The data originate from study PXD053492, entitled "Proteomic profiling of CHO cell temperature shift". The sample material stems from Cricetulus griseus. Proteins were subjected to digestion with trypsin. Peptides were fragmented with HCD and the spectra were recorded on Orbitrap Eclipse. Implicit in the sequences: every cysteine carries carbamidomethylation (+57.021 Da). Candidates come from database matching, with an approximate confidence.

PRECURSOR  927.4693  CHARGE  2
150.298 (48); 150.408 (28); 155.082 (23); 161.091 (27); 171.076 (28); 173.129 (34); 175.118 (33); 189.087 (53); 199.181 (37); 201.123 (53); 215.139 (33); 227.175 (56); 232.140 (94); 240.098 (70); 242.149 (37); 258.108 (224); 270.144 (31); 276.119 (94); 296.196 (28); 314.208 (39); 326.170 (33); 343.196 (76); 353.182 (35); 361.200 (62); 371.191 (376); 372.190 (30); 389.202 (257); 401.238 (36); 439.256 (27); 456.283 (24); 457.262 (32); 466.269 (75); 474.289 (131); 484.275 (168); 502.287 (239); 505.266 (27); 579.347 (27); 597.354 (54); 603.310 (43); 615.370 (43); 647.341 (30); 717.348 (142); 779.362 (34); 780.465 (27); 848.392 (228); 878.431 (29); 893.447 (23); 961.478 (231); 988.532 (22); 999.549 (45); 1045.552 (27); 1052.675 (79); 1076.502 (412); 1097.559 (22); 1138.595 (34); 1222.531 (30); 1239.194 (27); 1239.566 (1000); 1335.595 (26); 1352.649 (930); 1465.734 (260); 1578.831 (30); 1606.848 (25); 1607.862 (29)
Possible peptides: {"TSSLIIYDIMNELEGR": 0.99}
Theoretical neutral mass: 1852.9241 Da
Error: -0.0 ppm
Bond coverage: 12 of 15
Observed mass: 1852.924 Da
Residues the ladder does not order: T1-S2, E12-E14
Fragment annotation: 161.091 = a2 | 171.076 = b2-18 | 173.129 = internal-SL-28 | 175.118 = y1 | 189.087 = b2 | 199.181 = internal-LI-28 | 201.123 = internal-SL | 227.175 = internal-LI | 232.140 = y2 | 258.108 = b3-18 | 276.119 = b3 | 296.196 = internal-SLI-18 | 314.208 = internal-SLI | 371.191 = b4-18 | 389.202 = b4 | 401.238 = internal-SSLI | 474.289 = a5 | 484.275 = b5-18 | 502.287 = b5 | 505.266 = internal-IIYD | 597.354 = b6-18 | 603.310 = y5 | 615.370 = b6 | 717.348 = y6 | 848.392 = y7 | 961.478 = y8 | 988.532 = b9-18 | 1076.502 = y9 | 1222.531 = y10-17 | 1239.566 = y10 | 1352.649 = y11 | 1465.734 = y12 | 1578.831 = y13